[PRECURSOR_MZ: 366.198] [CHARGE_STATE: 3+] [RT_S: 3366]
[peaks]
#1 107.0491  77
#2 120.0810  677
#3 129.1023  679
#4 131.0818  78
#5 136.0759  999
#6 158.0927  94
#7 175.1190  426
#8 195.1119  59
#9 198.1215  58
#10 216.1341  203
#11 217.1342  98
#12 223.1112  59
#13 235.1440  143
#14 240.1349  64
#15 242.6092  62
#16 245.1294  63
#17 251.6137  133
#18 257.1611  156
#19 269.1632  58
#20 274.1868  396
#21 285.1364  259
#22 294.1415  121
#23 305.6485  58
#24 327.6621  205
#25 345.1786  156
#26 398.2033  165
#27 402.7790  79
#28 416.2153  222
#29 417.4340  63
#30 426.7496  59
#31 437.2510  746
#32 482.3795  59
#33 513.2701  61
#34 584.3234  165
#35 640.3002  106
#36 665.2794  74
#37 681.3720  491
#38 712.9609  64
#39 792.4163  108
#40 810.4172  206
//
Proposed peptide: ASKEPFYVR
Estimated confidence: 99%
Other contenders: -
Modifications: none
Formula: C51H77N13O14
Share of listed intensity explained: 68%
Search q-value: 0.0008
Residues the ladder does not order: A1-K3
Fragment assignments:
- immonium F, 120.0810
- a2, 131.0818
- immonium Y, 136.0759
- y1-NH3, 158.0927
- y1, 175.1190
- SK internal, 216.1341
- PF-CO internal, 217.1342
- PF internal, 245.1294
- y2-NH3, 257.1611
- b3-H2O, 269.1632
- y2, 274.1868
- SKE internal, 345.1786
- b4-H2O, 398.2033
- b4, 416.2153
- y3, 437.2510
- b5, 513.2701
- y4, 584.3234
- y5, 681.3720
- y6, 810.4172

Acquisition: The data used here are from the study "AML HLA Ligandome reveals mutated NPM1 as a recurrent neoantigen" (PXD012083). The sample is from Homo sapiens. Recorded for this sample: material: peripheral blood mononuclear cells; clinical group: acute myeloid leukemia; extract: HLA-bound peptides (immunoprecipitation). The peptides were not produced by a protease digestion step. Fragmented using HCD.